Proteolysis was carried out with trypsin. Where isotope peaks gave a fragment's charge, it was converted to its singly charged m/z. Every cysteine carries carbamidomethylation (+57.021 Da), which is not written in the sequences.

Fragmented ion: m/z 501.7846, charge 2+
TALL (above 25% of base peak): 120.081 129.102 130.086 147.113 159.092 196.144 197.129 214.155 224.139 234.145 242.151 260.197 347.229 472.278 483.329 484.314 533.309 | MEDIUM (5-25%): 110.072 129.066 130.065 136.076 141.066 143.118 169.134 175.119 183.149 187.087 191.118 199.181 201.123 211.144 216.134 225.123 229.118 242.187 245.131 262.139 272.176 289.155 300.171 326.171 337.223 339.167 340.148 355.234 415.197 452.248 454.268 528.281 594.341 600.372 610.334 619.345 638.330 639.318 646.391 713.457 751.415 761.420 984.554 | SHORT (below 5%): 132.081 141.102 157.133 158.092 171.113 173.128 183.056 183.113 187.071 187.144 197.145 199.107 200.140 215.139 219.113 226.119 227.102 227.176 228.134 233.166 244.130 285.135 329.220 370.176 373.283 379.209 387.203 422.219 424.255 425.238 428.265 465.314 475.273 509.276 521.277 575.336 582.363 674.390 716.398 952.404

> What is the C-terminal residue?
Lysine, written K.

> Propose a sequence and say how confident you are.
QLDLWLSK, probability 99%

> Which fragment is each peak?
129.102 y1-H2O
147.113 y1
234.145 y2
214.155 a2
159.092 W immonium
130.086 y1-NH3
224.139 b2-H2O
242.151 b2
347.229 y3
533.309 y4
452.248 b4-H2O
761.420 y6
415.197 int(DLW)
225.123 b2-NH3
216.134 y2-H2O
638.330 b5-H2O
339.167 b3-H2O
639.318 b5-NH3
646.391 y5
340.148 b3-NH3
751.415 b6-H2O
528.281 int(LDLW)
329.220 y3-H2O
387.203 int(WLS)